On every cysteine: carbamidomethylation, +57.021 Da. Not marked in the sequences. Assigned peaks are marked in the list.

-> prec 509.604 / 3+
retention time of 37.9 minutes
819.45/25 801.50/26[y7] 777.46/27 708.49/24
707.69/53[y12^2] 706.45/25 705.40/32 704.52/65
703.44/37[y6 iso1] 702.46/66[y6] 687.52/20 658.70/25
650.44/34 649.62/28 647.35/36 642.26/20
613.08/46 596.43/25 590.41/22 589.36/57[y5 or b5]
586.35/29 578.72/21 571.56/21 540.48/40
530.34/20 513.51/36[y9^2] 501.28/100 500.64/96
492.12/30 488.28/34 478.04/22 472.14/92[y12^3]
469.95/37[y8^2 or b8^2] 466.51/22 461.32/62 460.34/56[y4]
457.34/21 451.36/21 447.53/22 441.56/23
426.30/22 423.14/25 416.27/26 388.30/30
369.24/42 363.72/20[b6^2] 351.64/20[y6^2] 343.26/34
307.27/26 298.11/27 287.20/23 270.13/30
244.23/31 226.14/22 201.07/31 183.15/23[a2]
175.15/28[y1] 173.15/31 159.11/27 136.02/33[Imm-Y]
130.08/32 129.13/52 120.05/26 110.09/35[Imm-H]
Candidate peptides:
- LPQYSHVIETSPR, 99%
Modified residues: none
Chemical formula: C68H107N19O21
Intensity explained: 28%
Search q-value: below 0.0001
From protein: Zinc finger cdgsh type protein (TGME49_260870, A0A125YKJ5)
Protein's organism: Toxoplasma gondii

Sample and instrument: Species sampled: Toxoplasma gondii. The sample was digested using trypsin. Which instrument? Orbitrap Eclipse. MS2 resolution: low (0.5 m/z tolerance).